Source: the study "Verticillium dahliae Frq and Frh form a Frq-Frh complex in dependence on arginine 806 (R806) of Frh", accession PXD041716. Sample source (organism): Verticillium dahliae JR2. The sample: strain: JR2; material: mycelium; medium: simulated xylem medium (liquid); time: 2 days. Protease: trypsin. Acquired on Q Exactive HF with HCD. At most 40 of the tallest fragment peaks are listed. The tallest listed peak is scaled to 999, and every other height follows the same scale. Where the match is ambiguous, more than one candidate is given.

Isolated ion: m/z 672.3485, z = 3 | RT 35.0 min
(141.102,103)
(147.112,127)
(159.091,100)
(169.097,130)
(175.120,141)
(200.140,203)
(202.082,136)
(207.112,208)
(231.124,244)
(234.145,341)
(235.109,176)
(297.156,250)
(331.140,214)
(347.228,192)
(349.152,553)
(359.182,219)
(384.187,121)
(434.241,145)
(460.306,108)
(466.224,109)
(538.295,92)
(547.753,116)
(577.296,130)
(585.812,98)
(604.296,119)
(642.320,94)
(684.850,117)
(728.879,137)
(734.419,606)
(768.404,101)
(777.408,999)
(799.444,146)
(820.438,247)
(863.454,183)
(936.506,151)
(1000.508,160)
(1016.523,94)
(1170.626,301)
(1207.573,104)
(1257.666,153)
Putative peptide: FSNLPAQSPHNQAYLLSK
Conf.: 0.99
Next best: none found
Mods: none; Elemental formula: C91H139N25O27; Bonds covered: 11 of 17; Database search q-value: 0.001; From protein: mitochondrial processing peptidase (BJF96_g809, A0A2J8CFV5); Termini: one end was not made by the enzyme; Order not shown by the fragments: F1-S2, A6-Q7, P9-H10, N11-Y14
Fragment annotation: 141.102 is int(PA-CO) | 147.112 is y1 | 169.097 is int(PA) | 202.082 is int(SN) | 207.112 is a2 | 234.145 is y2 | 235.109 is b2 | 297.156 is int(PAQ) | 331.140 is b3-H2O | 347.228 is y3 | 349.152 is b3 | 384.187 is int(PAQS) | 460.306 is y4 | 577.296 is y10-NH3++ | 585.812 is y10++ | 684.850 is y12-NH3++ | 728.879 is y13++ | 768.404 is y14-H2O++ | 777.408 is y14++ | 936.506 is y8 | 1170.626 is y10 | 1257.666 is y11